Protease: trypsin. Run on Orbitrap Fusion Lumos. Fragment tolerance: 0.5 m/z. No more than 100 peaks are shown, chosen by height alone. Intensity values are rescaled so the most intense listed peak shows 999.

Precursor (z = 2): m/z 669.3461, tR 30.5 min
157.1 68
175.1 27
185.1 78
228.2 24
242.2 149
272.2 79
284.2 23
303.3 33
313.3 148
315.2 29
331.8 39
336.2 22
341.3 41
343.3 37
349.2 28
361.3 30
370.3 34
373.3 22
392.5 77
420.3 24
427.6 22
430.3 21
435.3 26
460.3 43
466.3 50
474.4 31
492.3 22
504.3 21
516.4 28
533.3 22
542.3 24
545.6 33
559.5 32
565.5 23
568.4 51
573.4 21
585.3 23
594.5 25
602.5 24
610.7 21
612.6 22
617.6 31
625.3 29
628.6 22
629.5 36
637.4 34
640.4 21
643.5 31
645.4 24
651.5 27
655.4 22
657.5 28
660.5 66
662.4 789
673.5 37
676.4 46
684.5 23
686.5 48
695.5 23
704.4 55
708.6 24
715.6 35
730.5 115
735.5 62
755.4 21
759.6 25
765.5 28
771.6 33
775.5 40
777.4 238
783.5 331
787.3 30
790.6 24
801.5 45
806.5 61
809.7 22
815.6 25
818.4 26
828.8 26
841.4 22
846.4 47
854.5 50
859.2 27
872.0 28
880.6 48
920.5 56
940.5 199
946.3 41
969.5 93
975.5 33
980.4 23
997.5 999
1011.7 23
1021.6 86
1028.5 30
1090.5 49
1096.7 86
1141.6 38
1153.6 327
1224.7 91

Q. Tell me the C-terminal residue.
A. Arginine, written R.

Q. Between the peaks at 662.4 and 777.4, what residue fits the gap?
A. The interval measures 115.0 and matches aspartate (D), residue mass 115.0.

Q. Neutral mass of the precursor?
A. 1336.678 Da, from (m/z − 1.00728) × 2.

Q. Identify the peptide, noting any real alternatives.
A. LAGVGYDPVYGAR [near certain]

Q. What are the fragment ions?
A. {"175.1": "y(1)", "185.1": "b(2)", "228.2": "y(2)-18", "242.2": "b(3)", "303.3": "y(3)", "313.3": "a(4)", "341.3": "b(4)", "370.3": "a(5)", "466.3": "y(4)", "645.4": "y(6)-17", "662.4": "y(6)", "676.4": "b(7)", "755.4": "b(8)-18", "777.4": "y(7)", "854.5": "b(9)-18", "940.5": "y(8)", "997.5": "y(9)", "1096.7": "y(10)", "1153.6": "y(11)", "1224.7": "y(12)"}

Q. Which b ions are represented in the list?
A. b2, b3, b4 and b7.

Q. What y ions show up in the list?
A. y1, y3, y4, y6, y7, y8, y9, y10, y11 and y12.

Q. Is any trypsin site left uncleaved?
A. There are none.